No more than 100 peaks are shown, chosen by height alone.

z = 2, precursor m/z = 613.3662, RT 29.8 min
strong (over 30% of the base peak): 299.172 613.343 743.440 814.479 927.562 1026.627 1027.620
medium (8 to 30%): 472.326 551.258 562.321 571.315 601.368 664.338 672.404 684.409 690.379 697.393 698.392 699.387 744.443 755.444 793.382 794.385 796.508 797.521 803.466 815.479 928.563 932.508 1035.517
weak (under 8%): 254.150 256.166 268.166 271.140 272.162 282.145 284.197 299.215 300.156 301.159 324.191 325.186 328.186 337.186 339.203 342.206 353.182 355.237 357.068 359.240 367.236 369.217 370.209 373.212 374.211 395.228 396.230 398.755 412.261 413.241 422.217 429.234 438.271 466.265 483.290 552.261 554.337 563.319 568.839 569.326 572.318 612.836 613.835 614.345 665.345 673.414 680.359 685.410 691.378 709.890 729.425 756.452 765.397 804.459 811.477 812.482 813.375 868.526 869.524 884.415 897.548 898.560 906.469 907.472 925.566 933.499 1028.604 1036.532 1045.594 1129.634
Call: AQVLAAAEILAR (prob. 99%)
Formula: C54H96N16O16; Calculated mass: 1224.7190 Da; Precursor error: -1.0 ppm; Explained intensity: 50%; Cleavages seen: 8 of 11; Protein's organism: Myxococcus xanthus; Order not shown by the fragments: A1-Q2, L10-R12
Fragment matches: y3 359.240; y4 472.326; y5 601.368; y6 672.404; y7 743.440; y8 814.479; y9 927.562; y10 1026.627; b3 299.172; b5 483.290; y11-H2O²⁺ 568.839; b3-NH3 282.145; b4-NH3 395.228; b5-NH3 466.265; int. LAA 256.166; int. VLA 284.197; int. VLAA 355.237; b4-NH3 13C 396.230; y6 13C 673.414; y7 13C 744.443; y8 13C 815.479; y9 13C 928.563

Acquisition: Organism: Myxococcus xanthus DK 1622. Sample details: strain: DK1622 background; material: cells. Digestion was done with trypsin. Note that the data were acquired on Orbitrap Exploris 480 with HCD fragmentation.